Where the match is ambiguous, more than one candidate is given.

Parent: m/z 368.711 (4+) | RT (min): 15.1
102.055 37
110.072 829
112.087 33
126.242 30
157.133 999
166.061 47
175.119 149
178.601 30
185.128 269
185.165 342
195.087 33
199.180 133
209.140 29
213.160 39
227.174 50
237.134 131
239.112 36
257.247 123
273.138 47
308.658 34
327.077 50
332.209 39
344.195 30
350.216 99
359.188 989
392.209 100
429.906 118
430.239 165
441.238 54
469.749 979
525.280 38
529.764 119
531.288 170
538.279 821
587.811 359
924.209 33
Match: ALLVHGGHRPSTAR
ID confidence: almost certain
PTMs: none | Order not shown by the fragments: A1-L2, G7-H8, P10-A13
Peak identities: 110.07 is imm(H), 112.09 is imm(R-NH3), 157.13 is a2, 175.12 is y1, 185.13 is b2, 185.17 is internal-LV-CO, 195.09 is internal-HG, 199.18 is internal-LL-CO, 209.14 is internal-VH-CO, 213.16 is internal-LV, 227.17 is internal-LL, 237.13 is internal-VH, 344.20 is y6^2+, 350.22 is internal-LVH, 359.19 is y10^3+, 392.21 is y11^3+, 429.91 is y12^3+, 430.24 is y12^3+ isotope, 441.24 is y8^2+, 469.75 is y9^2+, 529.76 is y10-NH3^2+, 531.29 is y5, 538.28 is y10^2+, 587.81 is y11^2+

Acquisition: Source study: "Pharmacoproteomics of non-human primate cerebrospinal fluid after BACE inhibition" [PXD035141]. Organism of origin: Macaca mulatta. The digestion used trypsin. Instrument and fragmentation method: Q Exactive, HCD.